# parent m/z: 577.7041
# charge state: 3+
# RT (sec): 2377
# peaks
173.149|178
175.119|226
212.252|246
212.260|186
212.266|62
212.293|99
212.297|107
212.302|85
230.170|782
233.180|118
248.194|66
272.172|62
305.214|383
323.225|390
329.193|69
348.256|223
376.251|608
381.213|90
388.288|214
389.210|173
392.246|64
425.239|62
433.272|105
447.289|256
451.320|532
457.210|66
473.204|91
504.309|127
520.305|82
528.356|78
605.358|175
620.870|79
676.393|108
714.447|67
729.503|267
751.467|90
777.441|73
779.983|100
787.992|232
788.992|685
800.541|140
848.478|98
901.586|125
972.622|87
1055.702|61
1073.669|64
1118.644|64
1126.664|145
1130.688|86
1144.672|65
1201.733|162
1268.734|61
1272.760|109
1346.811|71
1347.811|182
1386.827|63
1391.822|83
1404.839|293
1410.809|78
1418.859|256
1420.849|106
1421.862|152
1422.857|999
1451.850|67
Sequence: [TMTpro]-AAGTATAK[TMTpro]K[TMTpro]
Assignment confidence: confident
Calculated mass: 1730.0872 Da | Precursor error: +1.9 ppm | Share of listed intensity explained: 24% | Cleavages seen: 8 of 8 | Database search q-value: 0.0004 | From protein: Histone H1.4 (H1-4, P43274) | Location: 141-149 | Measured neutral mass: 1730.090 Da | Order not shown by the fragments: none
Fragment ions: 451.320 is y1, 1055.702 is y4, 528.356 is y4^2, 376.251 is b1, 447.289 is b2, 504.309 is b3, 605.358 is b4, 676.393 is b5, 777.441 is b6, 848.478 is b7, 348.256 is a1, 305.214 is cleaved tag

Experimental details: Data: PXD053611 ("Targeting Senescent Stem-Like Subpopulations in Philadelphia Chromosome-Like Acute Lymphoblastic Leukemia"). Source species: Mus musculus. Sample conditions: run type: fraction series; material: leukemia cells from xenograft; health: CRLF2-rearranged Ph-like B-cell acute lymphoblastic leukemia; treatment: ruxolitinib in vivo; extract: TiO2 phosphopeptide enrichment; mixed channels: ruxolitinib 0, 3, 7, 28, 56 days in two xenograft models; fraction: 19. Peptides were produced with trypsin as the protease. MS2 spectra: HCD, acquired on Q Exactive HF.